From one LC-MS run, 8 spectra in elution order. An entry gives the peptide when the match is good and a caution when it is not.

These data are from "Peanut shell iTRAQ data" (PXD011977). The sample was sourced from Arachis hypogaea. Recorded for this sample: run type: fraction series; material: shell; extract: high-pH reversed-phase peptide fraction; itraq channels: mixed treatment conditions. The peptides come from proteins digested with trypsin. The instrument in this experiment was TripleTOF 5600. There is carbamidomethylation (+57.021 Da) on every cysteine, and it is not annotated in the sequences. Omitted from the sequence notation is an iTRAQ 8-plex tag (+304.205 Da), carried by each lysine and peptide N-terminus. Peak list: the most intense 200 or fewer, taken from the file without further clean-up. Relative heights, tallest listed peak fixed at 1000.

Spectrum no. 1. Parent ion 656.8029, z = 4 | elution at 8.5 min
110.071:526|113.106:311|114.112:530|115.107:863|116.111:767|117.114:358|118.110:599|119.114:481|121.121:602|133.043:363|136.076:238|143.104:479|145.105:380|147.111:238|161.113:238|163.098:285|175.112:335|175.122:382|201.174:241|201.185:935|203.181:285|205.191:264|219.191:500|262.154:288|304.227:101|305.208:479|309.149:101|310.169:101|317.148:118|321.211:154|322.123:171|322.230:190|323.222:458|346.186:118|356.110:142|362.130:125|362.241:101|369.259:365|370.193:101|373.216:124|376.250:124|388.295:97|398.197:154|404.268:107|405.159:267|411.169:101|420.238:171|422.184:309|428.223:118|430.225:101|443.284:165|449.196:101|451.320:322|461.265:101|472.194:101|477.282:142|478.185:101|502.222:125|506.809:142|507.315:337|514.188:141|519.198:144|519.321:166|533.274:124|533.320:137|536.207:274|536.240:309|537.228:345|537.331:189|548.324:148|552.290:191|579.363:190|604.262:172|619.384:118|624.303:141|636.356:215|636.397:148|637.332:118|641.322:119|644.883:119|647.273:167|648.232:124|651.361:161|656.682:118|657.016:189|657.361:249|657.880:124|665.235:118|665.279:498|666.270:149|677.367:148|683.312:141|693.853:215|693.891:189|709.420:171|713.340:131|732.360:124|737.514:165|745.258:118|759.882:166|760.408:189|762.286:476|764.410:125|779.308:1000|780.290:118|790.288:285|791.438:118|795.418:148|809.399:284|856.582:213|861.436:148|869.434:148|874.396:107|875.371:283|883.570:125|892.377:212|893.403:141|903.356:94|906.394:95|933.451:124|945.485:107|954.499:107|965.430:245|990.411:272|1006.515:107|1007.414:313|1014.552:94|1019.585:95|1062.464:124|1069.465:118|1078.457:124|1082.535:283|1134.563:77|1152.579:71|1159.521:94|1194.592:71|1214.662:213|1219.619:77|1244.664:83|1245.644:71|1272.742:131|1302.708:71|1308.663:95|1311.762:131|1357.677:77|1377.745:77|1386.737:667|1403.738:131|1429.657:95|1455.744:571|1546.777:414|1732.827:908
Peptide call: KFESGGGDCADLNENCSR
Estimated probability: 99%
Peak assignments:
ion	m/z
y1	175.122
y2	262.154
y3	422.184
y5	665.279
y6	779.308
y7	892.377
y8	1007.414
y9	1078.457
b1	737.514
b1²⁺	369.259
b3²⁺	507.315
b7²⁺	636.356
b8	1386.737
b8²⁺	693.891
b9	1546.777
b10²⁺	809.399
b11	1732.827
y3-NH3	405.159
y4-NH3	519.198
y5-NH3	648.232
y6-NH3	762.286
y7-H2O	874.396
y7-NH3	875.371
y8-NH3	990.411
a2	856.582
imm C(cam)	133.043
tag reporter	113.106
tag reporter	114.112
tag reporter	115.107
tag reporter	116.111
tag reporter	117.114
tag reporter	118.110
tag reporter	119.114
tag reporter	121.121

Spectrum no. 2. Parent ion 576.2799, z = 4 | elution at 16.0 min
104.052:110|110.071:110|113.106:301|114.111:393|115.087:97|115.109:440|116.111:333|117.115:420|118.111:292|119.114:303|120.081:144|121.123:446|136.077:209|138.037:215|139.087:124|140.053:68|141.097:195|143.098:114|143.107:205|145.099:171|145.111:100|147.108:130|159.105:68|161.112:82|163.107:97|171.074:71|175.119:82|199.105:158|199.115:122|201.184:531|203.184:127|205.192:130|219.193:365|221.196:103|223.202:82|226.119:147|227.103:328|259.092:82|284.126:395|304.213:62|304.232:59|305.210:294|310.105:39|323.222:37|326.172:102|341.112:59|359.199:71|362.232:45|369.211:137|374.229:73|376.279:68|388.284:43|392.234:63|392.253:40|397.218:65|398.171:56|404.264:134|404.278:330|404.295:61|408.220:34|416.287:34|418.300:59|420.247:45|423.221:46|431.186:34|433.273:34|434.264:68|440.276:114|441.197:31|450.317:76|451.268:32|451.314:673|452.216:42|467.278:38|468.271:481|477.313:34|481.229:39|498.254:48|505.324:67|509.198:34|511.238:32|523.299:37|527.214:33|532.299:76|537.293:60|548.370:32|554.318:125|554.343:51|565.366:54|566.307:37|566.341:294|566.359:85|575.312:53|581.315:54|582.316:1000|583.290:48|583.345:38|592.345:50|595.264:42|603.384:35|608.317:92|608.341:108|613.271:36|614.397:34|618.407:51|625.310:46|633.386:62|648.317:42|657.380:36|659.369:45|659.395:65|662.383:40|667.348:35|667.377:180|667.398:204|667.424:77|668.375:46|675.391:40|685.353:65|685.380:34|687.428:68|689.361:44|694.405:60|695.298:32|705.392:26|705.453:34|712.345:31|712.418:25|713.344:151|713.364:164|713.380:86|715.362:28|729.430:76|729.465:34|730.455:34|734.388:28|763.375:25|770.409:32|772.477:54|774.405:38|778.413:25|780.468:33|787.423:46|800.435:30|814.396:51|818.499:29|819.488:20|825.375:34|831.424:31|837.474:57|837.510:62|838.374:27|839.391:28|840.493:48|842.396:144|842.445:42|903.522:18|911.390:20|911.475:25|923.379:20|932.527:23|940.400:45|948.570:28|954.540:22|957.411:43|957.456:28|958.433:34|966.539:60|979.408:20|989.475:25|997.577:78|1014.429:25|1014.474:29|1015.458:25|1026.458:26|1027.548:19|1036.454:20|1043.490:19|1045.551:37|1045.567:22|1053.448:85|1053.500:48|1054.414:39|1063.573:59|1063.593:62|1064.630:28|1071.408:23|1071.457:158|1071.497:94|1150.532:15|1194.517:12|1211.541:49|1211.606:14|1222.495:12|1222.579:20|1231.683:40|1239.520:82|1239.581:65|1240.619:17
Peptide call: none found
Seems to contain ions of: YNMENGGPAPEGITDK (4+), giving b2 582.316, b3 713.364, b4 842.396, y6 966.539, y7 1063.593, y9 1231.683

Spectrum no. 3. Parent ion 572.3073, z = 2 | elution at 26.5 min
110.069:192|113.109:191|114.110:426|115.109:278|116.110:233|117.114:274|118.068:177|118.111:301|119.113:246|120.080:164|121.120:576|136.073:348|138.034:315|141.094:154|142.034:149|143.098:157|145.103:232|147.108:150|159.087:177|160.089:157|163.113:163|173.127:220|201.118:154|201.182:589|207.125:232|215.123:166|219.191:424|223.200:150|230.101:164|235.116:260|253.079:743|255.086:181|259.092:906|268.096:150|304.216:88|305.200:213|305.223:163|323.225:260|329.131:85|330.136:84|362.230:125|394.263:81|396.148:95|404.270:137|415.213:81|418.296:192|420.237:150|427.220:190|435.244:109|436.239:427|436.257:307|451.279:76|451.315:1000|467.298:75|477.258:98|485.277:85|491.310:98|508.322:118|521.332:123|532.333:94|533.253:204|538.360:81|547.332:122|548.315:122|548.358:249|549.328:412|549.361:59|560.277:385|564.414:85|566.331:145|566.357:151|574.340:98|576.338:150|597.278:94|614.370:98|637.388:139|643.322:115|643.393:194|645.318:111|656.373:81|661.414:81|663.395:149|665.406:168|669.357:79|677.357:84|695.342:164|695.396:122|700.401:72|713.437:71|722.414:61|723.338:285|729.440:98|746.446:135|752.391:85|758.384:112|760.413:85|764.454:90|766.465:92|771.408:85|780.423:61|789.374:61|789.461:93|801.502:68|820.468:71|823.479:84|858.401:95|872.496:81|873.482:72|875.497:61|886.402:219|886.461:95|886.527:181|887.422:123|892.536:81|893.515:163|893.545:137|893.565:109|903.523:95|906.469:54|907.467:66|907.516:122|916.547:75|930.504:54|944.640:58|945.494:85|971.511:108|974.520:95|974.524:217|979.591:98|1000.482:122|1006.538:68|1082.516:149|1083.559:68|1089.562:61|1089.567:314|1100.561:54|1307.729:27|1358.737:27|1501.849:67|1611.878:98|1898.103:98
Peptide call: no peptide assigned

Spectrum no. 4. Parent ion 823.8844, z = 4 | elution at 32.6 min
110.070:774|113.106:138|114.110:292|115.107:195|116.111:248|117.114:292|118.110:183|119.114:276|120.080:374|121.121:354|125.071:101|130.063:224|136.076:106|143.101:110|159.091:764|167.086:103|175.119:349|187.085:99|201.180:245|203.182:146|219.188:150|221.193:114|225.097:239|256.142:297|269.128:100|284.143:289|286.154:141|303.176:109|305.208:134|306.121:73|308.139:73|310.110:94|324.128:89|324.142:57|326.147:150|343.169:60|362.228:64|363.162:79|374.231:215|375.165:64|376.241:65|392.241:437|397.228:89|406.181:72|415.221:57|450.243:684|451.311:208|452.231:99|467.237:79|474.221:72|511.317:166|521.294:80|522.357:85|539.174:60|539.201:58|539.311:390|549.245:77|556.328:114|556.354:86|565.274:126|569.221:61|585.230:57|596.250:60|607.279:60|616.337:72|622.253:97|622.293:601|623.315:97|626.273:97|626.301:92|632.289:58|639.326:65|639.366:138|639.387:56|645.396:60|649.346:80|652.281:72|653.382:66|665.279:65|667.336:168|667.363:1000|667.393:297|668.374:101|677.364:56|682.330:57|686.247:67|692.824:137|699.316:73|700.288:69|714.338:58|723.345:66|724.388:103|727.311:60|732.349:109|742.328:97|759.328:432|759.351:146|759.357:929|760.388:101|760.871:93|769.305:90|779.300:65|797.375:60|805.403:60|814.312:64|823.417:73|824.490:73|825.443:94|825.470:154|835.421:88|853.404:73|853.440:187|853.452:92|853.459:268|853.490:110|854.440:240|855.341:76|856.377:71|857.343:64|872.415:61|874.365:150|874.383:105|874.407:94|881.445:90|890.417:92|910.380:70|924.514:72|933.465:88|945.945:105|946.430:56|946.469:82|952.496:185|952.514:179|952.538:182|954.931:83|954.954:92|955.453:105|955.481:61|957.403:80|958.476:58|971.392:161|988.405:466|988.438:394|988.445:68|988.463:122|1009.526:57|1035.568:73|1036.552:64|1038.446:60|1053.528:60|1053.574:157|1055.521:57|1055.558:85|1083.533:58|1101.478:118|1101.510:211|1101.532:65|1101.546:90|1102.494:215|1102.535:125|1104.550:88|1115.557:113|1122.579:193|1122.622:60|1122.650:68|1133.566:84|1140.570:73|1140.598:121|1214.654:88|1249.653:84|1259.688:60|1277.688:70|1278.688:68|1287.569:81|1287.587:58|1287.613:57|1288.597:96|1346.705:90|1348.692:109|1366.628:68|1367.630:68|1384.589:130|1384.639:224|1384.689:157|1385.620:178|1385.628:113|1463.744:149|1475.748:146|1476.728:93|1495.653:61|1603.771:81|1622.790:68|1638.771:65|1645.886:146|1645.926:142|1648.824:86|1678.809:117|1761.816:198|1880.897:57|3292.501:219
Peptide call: SFQWVTSHADGTGTEPWLNDHGDFQR
Estimated probability: 99%
Peak assignments:
ion	m/z
y1	175.119
y2	303.176
y3	450.243
y4	565.274
y5	622.293
y6	759.351
y7	874.383
y8	988.438
y9	1101.510
y10	1287.587
y11	1384.639
y11²⁺	692.824
b1	392.241
b2	539.311
b3	667.363
b4	853.452
b5	952.514
b6	1053.574
b7	1140.598
b8²⁺	639.326
b9	1348.692
b10	1463.744
b10²⁺	732.349
b11²⁺	760.871
b13	1678.809
b14²⁺	890.417
b15²⁺	954.954
y2-NH3	286.154
y6-NH3	742.328
y7-H2O	856.377
y7-NH3	857.343
y8-NH3	971.392
y11-H2O	1366.628
y11-NH3	1367.630
y12-H2O	1495.653
b2-H2O	521.294
b6-H2O	1035.568
b6-NH3	1036.552
b7-H2O	1122.579
b10-H2O²⁺	723.345
b12-H2O	1603.771
b14-H2O	1761.816
b14-H2O²⁺	881.445
b15-H2O²⁺	945.945
b15-NH3²⁺	946.430
a2	511.317
a3	639.366
internal-SH	225.097
internal-HAD	324.128
internal-TSH	326.147
imm H	110.070
imm W	159.091
tag reporter	113.106
tag reporter	114.110
tag reporter	115.107
tag reporter	116.111
tag reporter	117.114
tag reporter	118.110
tag reporter	119.114
tag reporter	121.121
b15²⁺ iso1	955.453

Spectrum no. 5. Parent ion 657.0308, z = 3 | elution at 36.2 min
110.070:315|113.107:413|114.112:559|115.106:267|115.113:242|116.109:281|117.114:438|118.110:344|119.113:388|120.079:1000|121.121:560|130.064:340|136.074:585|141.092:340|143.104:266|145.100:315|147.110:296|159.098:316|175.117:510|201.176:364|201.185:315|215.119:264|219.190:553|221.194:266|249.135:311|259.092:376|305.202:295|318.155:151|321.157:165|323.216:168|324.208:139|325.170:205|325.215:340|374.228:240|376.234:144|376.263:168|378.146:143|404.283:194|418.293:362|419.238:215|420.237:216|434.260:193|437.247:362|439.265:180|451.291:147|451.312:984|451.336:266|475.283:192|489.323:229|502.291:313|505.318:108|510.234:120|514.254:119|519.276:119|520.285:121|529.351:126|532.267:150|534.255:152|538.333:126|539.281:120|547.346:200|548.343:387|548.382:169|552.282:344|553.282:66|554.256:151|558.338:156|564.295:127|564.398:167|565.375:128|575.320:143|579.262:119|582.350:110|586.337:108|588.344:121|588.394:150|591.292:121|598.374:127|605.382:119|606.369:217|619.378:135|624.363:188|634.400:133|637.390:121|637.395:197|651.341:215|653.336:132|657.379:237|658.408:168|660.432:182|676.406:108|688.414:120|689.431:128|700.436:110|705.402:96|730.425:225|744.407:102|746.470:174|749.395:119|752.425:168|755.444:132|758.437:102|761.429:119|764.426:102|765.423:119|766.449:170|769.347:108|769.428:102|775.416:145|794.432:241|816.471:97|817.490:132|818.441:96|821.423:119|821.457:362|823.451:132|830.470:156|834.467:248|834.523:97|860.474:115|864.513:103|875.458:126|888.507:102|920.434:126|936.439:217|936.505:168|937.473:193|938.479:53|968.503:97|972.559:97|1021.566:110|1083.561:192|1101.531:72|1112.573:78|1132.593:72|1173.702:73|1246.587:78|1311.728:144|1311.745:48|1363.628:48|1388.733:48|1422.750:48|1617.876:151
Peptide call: no confident match

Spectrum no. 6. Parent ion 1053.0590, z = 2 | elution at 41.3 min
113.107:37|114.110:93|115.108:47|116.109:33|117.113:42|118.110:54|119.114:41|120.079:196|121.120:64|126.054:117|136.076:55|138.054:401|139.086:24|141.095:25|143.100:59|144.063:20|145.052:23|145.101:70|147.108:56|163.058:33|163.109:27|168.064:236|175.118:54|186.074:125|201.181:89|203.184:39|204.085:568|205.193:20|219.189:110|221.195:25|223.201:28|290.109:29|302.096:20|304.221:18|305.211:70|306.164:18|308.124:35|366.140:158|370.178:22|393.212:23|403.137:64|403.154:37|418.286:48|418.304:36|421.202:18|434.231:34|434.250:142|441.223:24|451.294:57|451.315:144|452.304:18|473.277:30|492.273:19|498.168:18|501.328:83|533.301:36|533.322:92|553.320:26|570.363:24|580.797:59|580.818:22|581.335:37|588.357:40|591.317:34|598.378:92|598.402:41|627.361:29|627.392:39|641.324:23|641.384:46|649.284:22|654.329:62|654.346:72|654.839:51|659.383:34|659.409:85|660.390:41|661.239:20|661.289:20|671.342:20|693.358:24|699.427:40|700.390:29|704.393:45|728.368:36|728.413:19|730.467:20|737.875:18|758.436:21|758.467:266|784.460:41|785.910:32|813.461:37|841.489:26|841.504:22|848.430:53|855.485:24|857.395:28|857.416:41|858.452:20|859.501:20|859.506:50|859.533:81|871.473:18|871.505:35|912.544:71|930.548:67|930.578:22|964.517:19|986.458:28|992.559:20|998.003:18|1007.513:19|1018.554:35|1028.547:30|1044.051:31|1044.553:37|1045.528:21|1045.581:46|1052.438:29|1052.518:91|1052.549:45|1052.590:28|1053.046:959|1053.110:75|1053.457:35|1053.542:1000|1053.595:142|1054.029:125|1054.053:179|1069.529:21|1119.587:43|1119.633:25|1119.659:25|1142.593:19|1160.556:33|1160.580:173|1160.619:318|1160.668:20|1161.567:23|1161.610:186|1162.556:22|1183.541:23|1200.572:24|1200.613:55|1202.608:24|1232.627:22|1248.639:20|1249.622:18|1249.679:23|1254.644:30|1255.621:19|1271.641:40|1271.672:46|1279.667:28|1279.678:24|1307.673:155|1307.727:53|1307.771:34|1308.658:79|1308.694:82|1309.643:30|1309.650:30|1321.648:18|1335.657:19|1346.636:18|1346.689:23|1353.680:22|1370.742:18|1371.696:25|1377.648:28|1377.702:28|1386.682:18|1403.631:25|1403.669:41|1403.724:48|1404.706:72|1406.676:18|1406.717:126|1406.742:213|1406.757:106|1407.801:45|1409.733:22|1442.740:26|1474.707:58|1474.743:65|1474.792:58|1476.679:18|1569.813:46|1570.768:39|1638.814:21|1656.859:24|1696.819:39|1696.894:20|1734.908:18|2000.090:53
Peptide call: EFFEETFSPTIGAAVR
Estimated probability: 90%
Peak assignments:
ion	m/z
y1	175.118
y5	473.277
y8	784.460
y9	871.505
y10	1018.554
y11	1119.587
y12	1248.639
y13	1377.702
b1	434.250
b4	857.416
b5	986.458
a2	553.320
a3	700.390
p-H2O²⁺	1044.051
tag ion	305.211
tag reporter	113.107
tag reporter	114.110
tag reporter	115.108
tag reporter	116.109
tag reporter	117.113
tag reporter	118.110
tag reporter	119.114
tag reporter	121.120
p-H2O²⁺ iso1	1044.553

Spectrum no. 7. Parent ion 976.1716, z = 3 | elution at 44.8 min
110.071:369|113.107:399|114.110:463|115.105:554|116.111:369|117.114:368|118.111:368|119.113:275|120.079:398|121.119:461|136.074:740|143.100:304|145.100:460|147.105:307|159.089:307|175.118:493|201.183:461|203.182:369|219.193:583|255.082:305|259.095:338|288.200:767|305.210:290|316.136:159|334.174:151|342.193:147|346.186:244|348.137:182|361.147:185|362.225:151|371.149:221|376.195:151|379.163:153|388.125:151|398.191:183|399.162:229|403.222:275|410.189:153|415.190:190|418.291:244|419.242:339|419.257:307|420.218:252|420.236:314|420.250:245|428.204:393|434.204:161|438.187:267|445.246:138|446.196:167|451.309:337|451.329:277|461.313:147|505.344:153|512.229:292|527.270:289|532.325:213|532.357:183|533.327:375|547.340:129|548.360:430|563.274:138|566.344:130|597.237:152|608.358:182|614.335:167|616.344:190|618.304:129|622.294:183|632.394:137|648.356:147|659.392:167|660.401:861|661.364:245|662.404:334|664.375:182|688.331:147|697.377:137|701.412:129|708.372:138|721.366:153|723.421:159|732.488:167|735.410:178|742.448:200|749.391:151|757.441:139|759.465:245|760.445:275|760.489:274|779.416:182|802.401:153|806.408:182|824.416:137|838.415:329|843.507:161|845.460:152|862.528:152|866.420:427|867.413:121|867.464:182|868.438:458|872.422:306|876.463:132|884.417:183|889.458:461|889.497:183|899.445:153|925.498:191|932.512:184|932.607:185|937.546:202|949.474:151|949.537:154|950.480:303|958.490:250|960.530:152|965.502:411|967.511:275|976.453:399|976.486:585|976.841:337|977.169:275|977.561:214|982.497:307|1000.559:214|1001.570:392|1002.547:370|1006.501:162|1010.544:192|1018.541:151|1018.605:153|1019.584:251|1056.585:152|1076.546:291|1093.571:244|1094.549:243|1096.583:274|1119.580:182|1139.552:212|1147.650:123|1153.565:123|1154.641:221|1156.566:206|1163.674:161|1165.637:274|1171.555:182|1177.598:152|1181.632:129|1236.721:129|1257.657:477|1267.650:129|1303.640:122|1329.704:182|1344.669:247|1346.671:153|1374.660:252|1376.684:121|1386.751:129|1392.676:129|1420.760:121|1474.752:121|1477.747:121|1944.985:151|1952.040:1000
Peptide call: unidentified

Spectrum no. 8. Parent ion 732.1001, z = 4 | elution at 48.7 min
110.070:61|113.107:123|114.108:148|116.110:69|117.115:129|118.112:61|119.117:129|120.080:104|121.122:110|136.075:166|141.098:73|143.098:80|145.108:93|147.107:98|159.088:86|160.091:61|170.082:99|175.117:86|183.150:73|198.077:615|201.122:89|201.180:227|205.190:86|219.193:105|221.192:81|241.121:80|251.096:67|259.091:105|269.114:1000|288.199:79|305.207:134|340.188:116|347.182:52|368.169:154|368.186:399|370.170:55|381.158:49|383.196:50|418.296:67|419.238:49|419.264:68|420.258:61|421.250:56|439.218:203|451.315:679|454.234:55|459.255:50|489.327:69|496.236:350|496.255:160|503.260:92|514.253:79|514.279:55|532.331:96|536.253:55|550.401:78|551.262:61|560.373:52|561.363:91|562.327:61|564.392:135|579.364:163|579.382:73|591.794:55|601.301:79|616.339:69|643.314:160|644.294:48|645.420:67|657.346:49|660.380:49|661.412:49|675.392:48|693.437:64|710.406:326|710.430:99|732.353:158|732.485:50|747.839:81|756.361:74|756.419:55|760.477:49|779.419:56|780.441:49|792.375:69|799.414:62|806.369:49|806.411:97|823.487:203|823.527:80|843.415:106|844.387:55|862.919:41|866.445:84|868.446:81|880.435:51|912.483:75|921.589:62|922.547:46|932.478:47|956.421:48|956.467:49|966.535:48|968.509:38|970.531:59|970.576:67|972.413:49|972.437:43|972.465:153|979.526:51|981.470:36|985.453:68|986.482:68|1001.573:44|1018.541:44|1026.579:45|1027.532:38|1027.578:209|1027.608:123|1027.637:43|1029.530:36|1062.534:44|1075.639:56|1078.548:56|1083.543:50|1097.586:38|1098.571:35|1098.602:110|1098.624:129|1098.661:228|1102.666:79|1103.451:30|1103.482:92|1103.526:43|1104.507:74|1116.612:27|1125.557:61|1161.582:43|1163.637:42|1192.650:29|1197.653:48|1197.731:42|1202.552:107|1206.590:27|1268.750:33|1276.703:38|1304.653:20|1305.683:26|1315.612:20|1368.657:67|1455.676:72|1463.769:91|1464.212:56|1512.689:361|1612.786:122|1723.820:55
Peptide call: unknown